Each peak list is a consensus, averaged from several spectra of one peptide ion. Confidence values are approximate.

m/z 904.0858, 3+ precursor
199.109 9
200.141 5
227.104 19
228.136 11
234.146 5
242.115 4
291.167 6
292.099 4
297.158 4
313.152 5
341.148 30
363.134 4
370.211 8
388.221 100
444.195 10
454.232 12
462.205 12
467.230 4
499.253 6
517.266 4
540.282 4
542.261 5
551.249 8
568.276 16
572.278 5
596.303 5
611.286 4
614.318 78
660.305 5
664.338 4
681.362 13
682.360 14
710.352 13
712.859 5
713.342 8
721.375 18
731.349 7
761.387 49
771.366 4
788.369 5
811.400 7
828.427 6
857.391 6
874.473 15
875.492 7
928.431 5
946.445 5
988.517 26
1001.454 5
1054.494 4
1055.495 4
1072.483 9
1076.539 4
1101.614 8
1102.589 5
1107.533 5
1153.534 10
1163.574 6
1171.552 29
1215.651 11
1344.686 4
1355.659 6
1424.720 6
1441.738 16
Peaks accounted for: 234.15 y2 +SK | 291.17 y3 +G | 388.22 y4 +P | 517.27 y5 +E | 614.32 y6 +P | 761.39 y7 +F | 874.47 y8 +L | 988.52 y9 +N | 1101.61 y10 +L | 1215.65 y11 +N | 1344.69 y12 +E | 1441.74 y13 +P | 721.38 y13++ | 228.14 b3 +AVG | 462.21 b5 +SM[+15.9949] | 660.31 b7 +PT | 731.35 b8 +A | 788.37 b9 +G | 946.45 b11 +SA | 370.21 y4-H2O | 499.25 y5-H2O | 596.30 y6-H2O | 664.34 y12-NH3++ | 1424.72 y13-NH3 | 712.86 y13-NH3++ | 297.16 b4-H2O | 444.20 b5-H2O | 713.34 b8-H2O | 811.40 b10-CH4SO | 857.39 b10-H2O | 928.43 b11-H2O | 1072.48 b13-H3PO4 | 1171.55 b14-H3PO4 | 200.14 a3 | 199.11 int PT | 227.10 int PE | 242.12 int PGS | 292.10 int GSM[+15.9949] | 341.15 int PEN | 454.23 int PENL | 568.28 int PENLN | 681.36 int PENLNL
Peptide candidates:
  AVGSM[+15.9949]PTAGSAGS[+79.9663]VPENLNLFPEPGSK (65%)
  AVGSM[+15.9949]PTAGS[+79.9663]AGSVPENLNLFPEPGSK (30%)
From protein: Stromal membrane-associated protein 2 (Smap2, Q7TN29)
Position in protein: 227-253
Organism: Mus musculus

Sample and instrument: Material from Mus musculus was analysed. Dissociation method: HCD.